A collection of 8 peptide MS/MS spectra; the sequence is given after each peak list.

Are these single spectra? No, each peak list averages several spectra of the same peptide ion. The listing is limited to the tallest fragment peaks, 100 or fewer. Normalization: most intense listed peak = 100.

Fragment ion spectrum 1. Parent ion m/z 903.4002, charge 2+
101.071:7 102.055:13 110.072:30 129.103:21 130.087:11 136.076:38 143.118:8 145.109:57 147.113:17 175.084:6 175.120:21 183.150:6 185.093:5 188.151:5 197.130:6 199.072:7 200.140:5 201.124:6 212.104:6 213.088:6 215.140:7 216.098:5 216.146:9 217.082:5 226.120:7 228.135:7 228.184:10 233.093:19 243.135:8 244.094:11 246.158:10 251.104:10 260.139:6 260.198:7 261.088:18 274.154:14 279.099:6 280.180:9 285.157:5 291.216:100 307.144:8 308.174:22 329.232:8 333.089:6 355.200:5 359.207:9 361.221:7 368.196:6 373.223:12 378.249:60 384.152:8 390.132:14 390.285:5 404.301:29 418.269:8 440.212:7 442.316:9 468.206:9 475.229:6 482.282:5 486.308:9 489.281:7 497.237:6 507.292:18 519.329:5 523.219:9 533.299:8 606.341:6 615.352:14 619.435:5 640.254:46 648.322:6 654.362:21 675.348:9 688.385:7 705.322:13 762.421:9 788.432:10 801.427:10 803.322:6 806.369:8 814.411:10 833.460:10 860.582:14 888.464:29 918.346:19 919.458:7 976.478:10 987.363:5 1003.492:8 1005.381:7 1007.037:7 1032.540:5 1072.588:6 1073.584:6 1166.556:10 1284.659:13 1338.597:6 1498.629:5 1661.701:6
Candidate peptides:
1. (itraq4)-YC(cam)GDYDSFFESK(itraq4), firm, 99%
Modified residues: an iTRAQ 4-plex tag on the N-terminus, carbamidomethylation on C2 and an iTRAQ 4-plex tag on K12 | Formula: C76[13C]6H112N16[15N]2O26S | Bond coverage: 10 of 11
Interpreted peaks: 291.216 is y1 | 378.249 is y2 | 507.292 is y3 | 654.362 is y4 | 801.427 is y5 | 888.464 is y6 | 1003.492 is y7 | 1166.556 is y8 | 1338.597 is y10 | 1498.629 is y11 | 308.174 is b1 | 468.206 is b2 | 640.254 is b4 | 803.322 is b5 | 918.346 is b6 | 1005.381 is b7 | 361.221 is y2-NH3 | 489.281 is y3-H2O | 987.363 is b7-H2O | 280.180 is a1 | 440.212 is a2 | 497.237 is a3 | 333.089 is internal-C(cam)GD | 102.055 is immonium E | 136.076 is immonium Y | 145.109 is intact tag

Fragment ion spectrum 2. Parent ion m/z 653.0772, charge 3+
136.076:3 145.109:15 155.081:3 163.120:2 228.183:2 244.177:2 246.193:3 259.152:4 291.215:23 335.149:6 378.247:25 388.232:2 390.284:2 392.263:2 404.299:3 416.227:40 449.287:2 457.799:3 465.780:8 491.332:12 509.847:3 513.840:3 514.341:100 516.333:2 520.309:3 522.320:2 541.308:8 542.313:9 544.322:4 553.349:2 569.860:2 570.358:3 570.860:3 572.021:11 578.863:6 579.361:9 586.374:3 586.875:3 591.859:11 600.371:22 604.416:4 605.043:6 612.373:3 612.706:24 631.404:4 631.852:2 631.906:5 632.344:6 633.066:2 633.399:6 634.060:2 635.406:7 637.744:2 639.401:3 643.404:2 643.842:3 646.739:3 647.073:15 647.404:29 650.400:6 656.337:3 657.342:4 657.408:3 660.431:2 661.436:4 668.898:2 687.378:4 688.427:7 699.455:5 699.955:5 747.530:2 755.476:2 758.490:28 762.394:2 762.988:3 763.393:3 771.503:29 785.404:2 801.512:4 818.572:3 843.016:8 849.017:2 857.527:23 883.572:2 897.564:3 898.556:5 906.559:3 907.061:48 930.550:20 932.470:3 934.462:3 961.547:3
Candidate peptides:
1. (itraq4)-VGDK(itraq4)IEIRPGIISK(itraq4), firm, 99%
Modified residues: an iTRAQ 4-plex tag on the N-terminus, an iTRAQ 4-plex tag on K4 and an iTRAQ 4-plex tag on K14 | Formula: C80[13C]9H157N22[15N]3O23 | Bond coverage: 12 of 13
Interpreted peaks: 291.215 is y1 | 378.247 is y2 | 491.332 is y3 | 604.416 is y4 | 661.436 is y5 | 758.490 is y6 | 457.799 is y7^2+ | 514.341 is y8^2+ | 578.863 is y9^2+ | 635.406 is y10^2+ | 771.503 is y11^2+ | 857.527 is y13^2+ | 572.021 is y13^3+ | 244.177 is b1 | 416.227 is b3 | 688.427 is b4 | 801.512 is b5 | 930.550 is b6 | 465.780 is b6^2+ | 522.320 is b7^2+ | 600.371 is b8^2+ | 897.564 is y7-NH3 | 449.287 is y7-NH3^2+ | 569.860 is y9-H2O^2+ | 762.988 is y11-NH3^2+ | 849.017 is y13-NH3^2+ | 591.859 is b8-NH3^2+ | 668.898 is b10-NH3^2+ | 388.232 is a3 | 660.431 is a4 | 647.073 is prec-H2O^3+ | 647.404 is prec-NH3^3+ | 155.081 is internal-PG | 145.109 is intact tag | 570.358 is y9-H2O^2+ 13C | 570.860 is y9-H2O^2+ 13C2 | 579.361 is y9^2+ 13C

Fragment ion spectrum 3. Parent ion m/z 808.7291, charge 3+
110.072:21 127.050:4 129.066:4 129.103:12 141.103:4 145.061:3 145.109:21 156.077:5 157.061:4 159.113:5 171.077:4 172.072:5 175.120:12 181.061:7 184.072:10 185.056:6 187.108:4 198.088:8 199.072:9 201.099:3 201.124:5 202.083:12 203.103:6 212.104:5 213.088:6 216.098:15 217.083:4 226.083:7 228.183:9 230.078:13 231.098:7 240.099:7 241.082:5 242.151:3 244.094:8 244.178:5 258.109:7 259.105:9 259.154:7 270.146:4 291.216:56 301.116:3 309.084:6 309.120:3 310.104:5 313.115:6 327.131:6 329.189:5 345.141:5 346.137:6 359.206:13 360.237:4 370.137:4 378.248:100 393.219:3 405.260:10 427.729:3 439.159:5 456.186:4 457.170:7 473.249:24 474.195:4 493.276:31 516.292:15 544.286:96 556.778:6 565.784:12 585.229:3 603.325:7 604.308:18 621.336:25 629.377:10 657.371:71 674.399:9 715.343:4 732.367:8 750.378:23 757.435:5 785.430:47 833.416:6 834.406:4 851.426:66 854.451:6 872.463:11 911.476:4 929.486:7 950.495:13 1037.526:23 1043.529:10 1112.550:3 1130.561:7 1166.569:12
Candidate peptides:
1. (itraq4)-VDNALQSGNSQESVTEQDSK(itraq4), firm, 99%
Modified residues: an iTRAQ 4-plex tag on the N-terminus and an iTRAQ 4-plex tag on K20 | Formula: C92[13C]6H162N28[15N]2O41 | Bond coverage: 19 of 19
Interpreted peaks: 291.216 is y1 | 378.248 is y2 | 493.276 is y3 | 621.336 is y4 | 750.378 is y5 | 851.426 is y6 | 950.495 is y7 | 1037.526 is y8 | 1166.569 is y9 | 244.178 is b1 | 359.206 is b2 | 473.249 is b3 | 544.286 is b4 | 657.371 is b5 | 785.430 is b6 | 872.463 is b7 | 929.486 is b8 | 1043.529 is b9 | 1130.561 is b10 | 360.237 is y2-H2O | 603.325 is y4-H2O | 604.308 is y4-NH3 | 732.367 is y5-H2O | 833.416 is y6-H2O | 834.406 is y6-NH3 | 854.451 is b7-H2O | 911.476 is b8-H2O | 1112.550 is b10-H2O | 516.292 is a4 | 629.377 is a5 | 757.435 is a6 | 127.050 is internal-SG-H2O | 145.061 is internal-SG | 159.113 is internal-SV-CO | 172.072 is internal-GN | 184.072 is internal-NS-H2O | 187.108 is internal-SV | 198.088 is internal-QS-H2O | 199.072 is internal-ES-H2O | 201.124 is internal-VT | 202.083 is internal-NS | 203.103 is internal-TE-CO | 213.088 is internal-TE-H2O | 216.098 is internal-QS | 217.083 is internal-ES | 230.078 is internal-DN | 231.098 is internal-TE | 240.099 is internal-QE-H2O | 242.151 is internal-LQ | 244.094 is internal-QD | 258.109 is internal-QE | 259.105 is internal-SGN | 301.116 is internal-DNA | 327.131 is internal-SQE-H2O | 329.189 is internal-LQS | 345.141 is internal-SQE | 346.137 is internal-SGNS | 145.109 is intact tag

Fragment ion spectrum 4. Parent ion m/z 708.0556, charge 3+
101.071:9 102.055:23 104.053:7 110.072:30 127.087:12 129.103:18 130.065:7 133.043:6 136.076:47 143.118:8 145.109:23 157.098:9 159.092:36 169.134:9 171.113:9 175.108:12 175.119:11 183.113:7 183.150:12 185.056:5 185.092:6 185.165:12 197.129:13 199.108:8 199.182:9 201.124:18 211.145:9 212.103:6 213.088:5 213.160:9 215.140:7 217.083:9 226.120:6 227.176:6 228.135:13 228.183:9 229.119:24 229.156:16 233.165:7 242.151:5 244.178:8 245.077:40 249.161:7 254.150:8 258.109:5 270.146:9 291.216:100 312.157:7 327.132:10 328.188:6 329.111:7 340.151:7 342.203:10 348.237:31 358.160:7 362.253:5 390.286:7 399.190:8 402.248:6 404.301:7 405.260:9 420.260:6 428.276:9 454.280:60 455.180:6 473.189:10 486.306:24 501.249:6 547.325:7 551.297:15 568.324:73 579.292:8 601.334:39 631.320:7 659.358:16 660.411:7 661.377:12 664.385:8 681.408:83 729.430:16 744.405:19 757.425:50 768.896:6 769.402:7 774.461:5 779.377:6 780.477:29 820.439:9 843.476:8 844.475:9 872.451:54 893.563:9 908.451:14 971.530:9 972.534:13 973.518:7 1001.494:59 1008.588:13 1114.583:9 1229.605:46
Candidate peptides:
1. (itraq4)-VLEDGVDEIDLVINYK(itraq4), firm, 99%
Modified residues: an iTRAQ 4-plex tag on the N-terminus and an iTRAQ 4-plex tag on K16 | Formula: C90[13C]6H156N20[15N]2O31 | Bond coverage: 13 of 15
Interpreted peaks: 291.216 is y1 | 454.280 is y2 | 568.324 is y3 | 681.408 is y4 | 780.477 is y5 | 893.563 is y6 | 1008.588 is y7 | 244.178 is b1 | 486.306 is b3 | 601.334 is b4 | 757.425 is b6 | 872.451 is b7 | 1001.494 is b8 | 1114.583 is b9 | 1229.605 is b10 | 551.297 is y3-NH3 | 664.385 is y4-NH3 | 729.430 is a6 | 129.103 is internal-GV-CO | 157.098 is internal-GV | 185.165 is internal-LV-CO | 201.124 is internal-ID-CO | 213.160 is internal-LV | 217.083 is internal-ED-CO | 228.135 is internal-IN | 229.119 is internal-ID | 245.077 is internal-ED | 328.188 is internal-DLV | 340.151 is internal-LED-H2O | 342.203 is internal-IDL | 358.160 is internal-LED | 473.189 is internal-DEID | 102.055 is immonium E | 136.076 is immonium Y | 145.109 is intact tag

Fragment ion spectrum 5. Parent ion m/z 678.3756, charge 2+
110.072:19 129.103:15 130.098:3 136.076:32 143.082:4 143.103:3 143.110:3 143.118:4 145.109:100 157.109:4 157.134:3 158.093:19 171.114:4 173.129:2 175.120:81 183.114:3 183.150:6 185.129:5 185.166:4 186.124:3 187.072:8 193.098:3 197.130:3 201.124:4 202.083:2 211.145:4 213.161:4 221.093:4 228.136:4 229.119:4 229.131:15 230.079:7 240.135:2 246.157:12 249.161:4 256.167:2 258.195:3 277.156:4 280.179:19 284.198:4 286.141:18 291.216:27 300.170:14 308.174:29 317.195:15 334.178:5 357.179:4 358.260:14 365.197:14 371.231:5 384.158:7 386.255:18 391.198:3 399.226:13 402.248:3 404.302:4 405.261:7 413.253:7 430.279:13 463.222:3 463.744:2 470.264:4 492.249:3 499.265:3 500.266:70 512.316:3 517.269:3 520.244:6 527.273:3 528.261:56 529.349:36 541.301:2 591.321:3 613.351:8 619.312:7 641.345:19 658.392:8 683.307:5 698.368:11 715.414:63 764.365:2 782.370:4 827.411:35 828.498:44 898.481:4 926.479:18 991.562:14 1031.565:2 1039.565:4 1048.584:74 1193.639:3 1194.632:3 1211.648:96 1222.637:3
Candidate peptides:
1. (itraq4)-YGYLGEVIAAR, firm, 99%
Modified residues: an iTRAQ 4-plex tag on the N-terminus | Formula: C60[13C]3H98N15[15N]O17 | Bond coverage: 10 of 10
Interpreted peaks: 175.120 is y1 | 246.157 is y2 | 317.195 is y3 | 430.279 is y4 | 529.349 is y5 | 658.392 is y6 | 715.414 is y7 | 828.498 is y8 | 991.562 is y9 | 1048.584 is y10 | 308.174 is b1 | 365.197 is b2 | 528.261 is b3 | 641.345 is b4 | 698.368 is b5 | 827.411 is b6 | 926.479 is b7 | 1039.565 is b8 | 157.109 is y1-H2O | 158.093 is y1-NH3 | 229.131 is y2-NH3 | 300.170 is y3-NH3 | 413.253 is y4-NH3 | 1031.565 is y10-NH3 | 280.179 is a1 | 500.266 is a3 | 613.351 is a4 | 898.481 is a7 | 143.082 is internal-AA | 143.118 is internal-LG-CO | 157.134 is internal-IA-CO | 171.114 is internal-LG | 185.129 is internal-IA | 185.166 is internal-VI-CO | 187.072 is internal-GE | 193.098 is internal-GY-CO | 201.124 is internal-EV-CO | 213.161 is internal-VI | 221.093 is internal-GY | 229.119 is internal-EV | 249.161 is internal-YL-CO | 256.167 is internal-IAA | 277.156 is internal-YL | 284.198 is internal-VIA | 286.141 is internal-GEV | 334.178 is internal-GYL | 391.198 is internal-GYLG | 399.226 is internal-LGEV | 463.222 is internal-YLGE | 136.076 is immonium Y | 145.109 is intact tag

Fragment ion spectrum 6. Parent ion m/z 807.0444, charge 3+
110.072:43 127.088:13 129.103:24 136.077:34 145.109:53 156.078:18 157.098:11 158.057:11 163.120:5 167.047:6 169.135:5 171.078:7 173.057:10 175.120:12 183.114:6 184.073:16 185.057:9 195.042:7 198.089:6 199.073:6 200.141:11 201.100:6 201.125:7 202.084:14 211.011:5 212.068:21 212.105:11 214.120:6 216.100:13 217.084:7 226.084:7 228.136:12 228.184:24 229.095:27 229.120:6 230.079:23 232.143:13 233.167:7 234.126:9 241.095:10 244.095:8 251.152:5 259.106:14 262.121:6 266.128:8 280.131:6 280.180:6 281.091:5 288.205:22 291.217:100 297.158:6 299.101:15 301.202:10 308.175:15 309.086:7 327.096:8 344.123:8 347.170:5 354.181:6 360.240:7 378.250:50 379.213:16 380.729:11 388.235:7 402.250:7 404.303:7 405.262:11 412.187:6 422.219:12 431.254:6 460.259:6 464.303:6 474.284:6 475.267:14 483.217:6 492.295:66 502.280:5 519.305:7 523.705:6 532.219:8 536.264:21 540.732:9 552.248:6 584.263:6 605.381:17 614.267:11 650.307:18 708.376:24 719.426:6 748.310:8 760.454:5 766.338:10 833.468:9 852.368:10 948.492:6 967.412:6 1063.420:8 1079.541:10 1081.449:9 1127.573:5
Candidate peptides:
1. (itraq4)-YNNNDSNNFIMDNNINSK(itraq4), firm, 99%
Modified residues: an iTRAQ 4-plex tag on the N-terminus and an iTRAQ 4-plex tag on K18 | Formula: C95[13C]6H155N29[15N]2O36S | Bond coverage: 13 of 17
Interpreted peaks: 291.217 is y1 | 378.250 is y2 | 492.295 is y3 | 605.381 is y4 | 719.426 is y5 | 833.468 is y6 | 948.492 is y7 | 1079.541 is y8 | 308.175 is b1 | 422.219 is b2 | 536.264 is b3 | 650.307 is b4 | 852.368 is b6 | 360.240 is y2-H2O | 474.284 is y3-H2O | 475.267 is y3-NH3 | 748.310 is b5-NH3 | 1063.420 is b8-NH3 | 280.180 is a1 | 344.123 is internal-NND | 136.077 is immonium Y | 145.109 is intact tag

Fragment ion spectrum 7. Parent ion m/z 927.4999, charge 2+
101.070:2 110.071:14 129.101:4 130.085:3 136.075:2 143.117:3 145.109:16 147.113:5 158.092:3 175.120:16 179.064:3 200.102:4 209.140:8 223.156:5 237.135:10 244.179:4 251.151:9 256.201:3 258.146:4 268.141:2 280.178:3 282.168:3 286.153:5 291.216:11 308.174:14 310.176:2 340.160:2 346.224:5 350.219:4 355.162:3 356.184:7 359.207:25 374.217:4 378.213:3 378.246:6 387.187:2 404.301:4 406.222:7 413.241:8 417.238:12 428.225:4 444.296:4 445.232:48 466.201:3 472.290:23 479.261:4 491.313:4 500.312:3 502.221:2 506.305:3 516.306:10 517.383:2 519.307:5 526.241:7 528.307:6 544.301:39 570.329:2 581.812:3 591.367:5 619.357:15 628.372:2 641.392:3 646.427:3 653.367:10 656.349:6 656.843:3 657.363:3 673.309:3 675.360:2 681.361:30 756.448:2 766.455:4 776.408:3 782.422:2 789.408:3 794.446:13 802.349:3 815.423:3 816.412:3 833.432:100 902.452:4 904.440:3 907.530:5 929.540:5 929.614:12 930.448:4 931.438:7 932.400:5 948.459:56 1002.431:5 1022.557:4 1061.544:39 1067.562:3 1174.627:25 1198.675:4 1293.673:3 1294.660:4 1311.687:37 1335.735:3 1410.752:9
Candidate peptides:
1. (itraq4)-YHVHLLNGTMVAAQR, firm, 98%
Modified residues: an iTRAQ 4-plex tag on the N-terminus | Formula: C79[13C]3H132N25[15N]O21S | Bond coverage: 11 of 14
Interpreted peaks: 175.120 is y1 | 374.217 is y3 | 675.360 is y6 | 776.408 is y7 | 833.432 is y8 | 308.174 is b1 | 445.232 is b2 | 544.301 is b3 | 681.361 is b4 | 794.446 is b5 | 907.530 is b6 | 158.092 is y1-NH3 | 286.153 is y2-NH3 | 428.225 is y4-NH3 | 815.423 is y8-H2O | 816.412 is y8-NH3 | 930.448 is y9-NH3 | 581.812 is b9-NH3^2+ | 280.178 is a1 | 417.238 is a2 | 516.306 is a3 | 653.367 is a4 | 766.455 is a5 | 200.102 is internal-AQ | 209.140 is internal-HV-CO | 223.156 is internal-HL-CO | 237.135 is internal-HV | 251.151 is internal-HL | 350.219 is internal-VHL | 101.070 is immonium Q | 110.071 is immonium H | 136.075 is immonium Y | 145.109 is intact tag

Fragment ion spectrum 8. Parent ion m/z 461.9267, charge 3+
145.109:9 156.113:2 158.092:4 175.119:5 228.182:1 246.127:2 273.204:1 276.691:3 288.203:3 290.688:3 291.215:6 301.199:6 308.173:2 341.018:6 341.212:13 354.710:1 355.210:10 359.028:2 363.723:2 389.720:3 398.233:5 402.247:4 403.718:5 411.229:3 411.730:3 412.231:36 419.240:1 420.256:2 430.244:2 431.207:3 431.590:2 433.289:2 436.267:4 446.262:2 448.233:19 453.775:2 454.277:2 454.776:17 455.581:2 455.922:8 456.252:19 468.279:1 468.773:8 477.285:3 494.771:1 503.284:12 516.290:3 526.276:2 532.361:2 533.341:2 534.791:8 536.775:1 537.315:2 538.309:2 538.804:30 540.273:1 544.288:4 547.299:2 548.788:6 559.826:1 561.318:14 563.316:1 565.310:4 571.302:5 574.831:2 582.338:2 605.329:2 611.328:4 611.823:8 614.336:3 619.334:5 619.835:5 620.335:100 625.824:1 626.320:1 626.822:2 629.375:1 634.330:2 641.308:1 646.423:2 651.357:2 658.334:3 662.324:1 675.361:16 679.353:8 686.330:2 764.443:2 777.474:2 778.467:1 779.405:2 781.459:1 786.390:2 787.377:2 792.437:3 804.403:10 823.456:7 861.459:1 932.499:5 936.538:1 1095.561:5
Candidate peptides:
1. (itraq4)-YK(itraq4)ENIC(cam)LR, firm, 99%
Modified residues: an iTRAQ 4-plex tag on the N-terminus, an iTRAQ 4-plex tag on K2 and carbamidomethylation on C6 | Formula: C55[13C]6H102N16[15N]2O16S | Bond coverage: 7 of 7
Interpreted peaks: 175.119 is y1 | 288.203 is y2 | 448.233 is y3 | 561.318 is y4 | 675.361 is y5 | 804.403 is y6 | 538.804 is y7^2+ | 308.173 is b1 | 290.688 is b2^2+ | 355.210 is b3^2+ | 823.456 is b4 | 412.231 is b4^2+ | 936.538 is b5 | 468.773 is b5^2+ | 548.788 is b6^2+ | 605.329 is b7^2+ | 158.092 is y1-NH3 | 431.207 is y3-NH3 | 544.288 is y4-NH3 | 658.334 is y5-NH3 | 786.390 is y6-H2O | 787.377 is y6-NH3 | 403.718 is b4-NH3^2+ | 540.273 is b6-NH3^2+ | 455.922 is prec-H2O^3+ | 456.252 is prec-NH3^3+ | 402.247 is internal-K(itraq4)E | 516.290 is internal-K(itraq4)EN | 629.375 is internal-K(itraq4)ENI | 145.109 is intact tag

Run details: The analysed material came from Plasmodium falciparum. MS2 fragmentation method: HCD.